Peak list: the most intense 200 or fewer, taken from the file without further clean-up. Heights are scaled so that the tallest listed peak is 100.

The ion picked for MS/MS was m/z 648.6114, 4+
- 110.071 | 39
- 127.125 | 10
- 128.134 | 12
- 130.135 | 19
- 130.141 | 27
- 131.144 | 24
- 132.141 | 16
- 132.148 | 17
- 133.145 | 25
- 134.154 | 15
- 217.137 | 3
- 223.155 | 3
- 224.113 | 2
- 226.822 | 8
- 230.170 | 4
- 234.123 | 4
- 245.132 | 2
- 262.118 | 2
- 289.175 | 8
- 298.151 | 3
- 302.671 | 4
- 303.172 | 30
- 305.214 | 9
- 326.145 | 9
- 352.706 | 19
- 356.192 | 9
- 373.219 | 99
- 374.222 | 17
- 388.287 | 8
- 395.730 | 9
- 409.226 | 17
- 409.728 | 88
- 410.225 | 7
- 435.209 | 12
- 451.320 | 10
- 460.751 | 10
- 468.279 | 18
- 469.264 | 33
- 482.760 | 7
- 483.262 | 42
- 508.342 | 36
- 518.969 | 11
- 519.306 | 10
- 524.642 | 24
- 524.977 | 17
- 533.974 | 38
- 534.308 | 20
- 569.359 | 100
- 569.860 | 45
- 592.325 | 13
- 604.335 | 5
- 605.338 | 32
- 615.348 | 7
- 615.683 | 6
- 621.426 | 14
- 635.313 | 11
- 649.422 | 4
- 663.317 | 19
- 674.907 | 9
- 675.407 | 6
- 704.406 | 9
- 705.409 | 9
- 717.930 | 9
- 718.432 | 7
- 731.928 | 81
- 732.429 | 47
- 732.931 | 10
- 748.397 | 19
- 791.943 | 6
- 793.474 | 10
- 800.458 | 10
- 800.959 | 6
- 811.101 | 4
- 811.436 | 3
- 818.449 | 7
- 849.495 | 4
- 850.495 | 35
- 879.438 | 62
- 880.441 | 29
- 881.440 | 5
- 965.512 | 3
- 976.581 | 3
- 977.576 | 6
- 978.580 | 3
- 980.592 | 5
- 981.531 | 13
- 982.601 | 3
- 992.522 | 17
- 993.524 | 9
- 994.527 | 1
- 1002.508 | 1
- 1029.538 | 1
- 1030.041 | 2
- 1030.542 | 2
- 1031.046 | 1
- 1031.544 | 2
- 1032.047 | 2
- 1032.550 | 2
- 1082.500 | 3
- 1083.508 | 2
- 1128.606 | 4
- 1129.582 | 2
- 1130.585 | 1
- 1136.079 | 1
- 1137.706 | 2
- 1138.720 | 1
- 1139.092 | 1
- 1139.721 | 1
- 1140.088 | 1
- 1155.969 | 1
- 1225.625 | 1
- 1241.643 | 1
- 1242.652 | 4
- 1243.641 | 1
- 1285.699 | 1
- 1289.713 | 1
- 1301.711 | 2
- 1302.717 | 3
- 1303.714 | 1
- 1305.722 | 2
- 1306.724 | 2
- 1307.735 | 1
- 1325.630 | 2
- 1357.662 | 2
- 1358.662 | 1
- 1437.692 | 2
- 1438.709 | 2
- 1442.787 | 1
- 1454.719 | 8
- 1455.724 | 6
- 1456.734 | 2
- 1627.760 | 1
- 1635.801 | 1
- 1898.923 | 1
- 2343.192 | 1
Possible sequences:
1. [+304.2071]-SAELK[+304.2071]PGGNHIMLFDPTR [99%]
Modified residues: a TMTpro tag on the N-terminus and a TMTpro tag on K5
Formula: C103[13C]14H189N27[15N]4O32S
Intensity explained: 57%
Cleavages seen: 10 of 17
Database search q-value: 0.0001
From protein: Copper chaperone PCu(A)C (Bd3224, Q6MID7)
Position in protein: 95-112
Ions assigned:
110.07 → imm. H
127.13 → reporter
128.13 → reporter
130.14 → reporter
130.14 → reporter
131.14 → reporter
132.14 → reporter
132.15 → reporter
133.15 → reporter
134.15 → reporter
217.14 → int(IM-CO)
245.13 → int(IM)
305.21 → tag ion
326.15 → int(PGGN)
356.19 → y3-NH3
373.22 → y3
374.22 → y3 M+1
533.97 → b10+++
534.31 → b10+++ M+1
569.36 → b5++
569.86 → b5++ M+1
592.33 → b3
615.35 → b12+++
615.68 → b12+++ M+1
635.31 → y5
674.91 → b8++
675.41 → b8++ M+1
731.93 → b9++
732.43 → b9++ M+1
732.93 → b9++ M+2
748.40 → y6
791.94 → b10-NH3++
800.46 → b10++
800.96 → b10++ M+1
879.44 → y7
880.44 → y7 M+1
881.44 → y7 M+2
992.52 → y8
993.52 → y8 M+1
994.53 → y8 M+2
1129.58 → y9
1130.59 → y9 M+1
1137.71 → b5
1357.66 → y12
1358.66 → y12 M+1
1437.69 → y13-NH3
1454.72 → y13
1455.72 → y13 M+1
1456.73 → y13 M+2
Probable co-eluting peptide: [+304.2071]-YHVNFMGGDLGK[+304.2071] (3+), giving y1 451.32, y2 508.34, b2 605.34, y3 621.43, b3 704.41, y5 793.47, b4 818.45, y6 850.50, b5 965.51, y7 981.53, y8 1128.61, y9 1242.65, b9 1325.63, b10 1438.71

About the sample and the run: The sample originates from Bdellovibrio bacteriovorus HD100. Recorded for this sample: strain: HD100 and K-12 MG1655; material: cell pellet; genotype: wild type; medium: Ca/HEPES buffer. Protein digestion was performed with trypsin. Measurements were performed with Orbitrap Fusion Lumos as the instrument.